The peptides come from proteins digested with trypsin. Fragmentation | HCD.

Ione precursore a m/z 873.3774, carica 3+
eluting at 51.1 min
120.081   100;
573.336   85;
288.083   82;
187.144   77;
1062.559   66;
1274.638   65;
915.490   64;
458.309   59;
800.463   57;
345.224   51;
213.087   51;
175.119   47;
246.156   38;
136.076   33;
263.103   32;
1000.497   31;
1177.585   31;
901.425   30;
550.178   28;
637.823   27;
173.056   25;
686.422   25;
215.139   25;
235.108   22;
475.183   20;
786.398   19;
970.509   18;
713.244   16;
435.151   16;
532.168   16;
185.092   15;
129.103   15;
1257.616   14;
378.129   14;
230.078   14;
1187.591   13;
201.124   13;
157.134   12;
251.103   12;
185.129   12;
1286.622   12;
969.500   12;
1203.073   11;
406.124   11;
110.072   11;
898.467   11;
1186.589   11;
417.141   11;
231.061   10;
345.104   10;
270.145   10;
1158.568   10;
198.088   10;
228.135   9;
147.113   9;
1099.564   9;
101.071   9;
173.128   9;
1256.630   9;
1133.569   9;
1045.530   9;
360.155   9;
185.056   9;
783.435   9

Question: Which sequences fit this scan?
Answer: DGDFDYSTVDDNPDFDNLDIVAR (prob. 99%)

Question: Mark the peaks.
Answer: 175.119 -> y1; 246.156 -> y2; 345.224 -> y3; 458.309 -> y4; 573.336 -> y5; 686.422 -> y6; 800.463 -> y7; 915.490 -> y8; 1062.559 -> y9; 1177.585 -> y10; 1274.638 -> y11; 637.823 -> y11++; 173.056 -> b2; 288.083 -> b3; 435.151 -> b4; 550.178 -> b5; 713.244 -> b6; 783.435 -> y7-NH3; 898.467 -> y8-NH3; 1045.530 -> y9-NH3; 1256.630 -> y11-H2O; 1257.616 -> y11-NH3; 901.425 -> y16-NH3++; 417.141 -> b4-H2O; 532.168 -> b5-H2O; 173.128 -> internal TV-CO; 185.092 -> internal PD-CO; 201.124 -> internal TV; 213.087 -> internal PD; 228.135 -> internal NL; 230.078 -> internal DN; 231.061 -> internal DD; 235.108 -> internal DF-CO; 251.103 -> internal YS; 263.103 -> internal DF; 345.104 -> internal DDN; 360.155 -> internal PDF; 378.129 -> internal DFD; 475.183 -> internal PDFD; 120.081 -> imm. F; 136.076 -> imm. Y

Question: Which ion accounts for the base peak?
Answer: m/z 120.081 is identified as imm. F, representing the immonium ion of phenylalanine.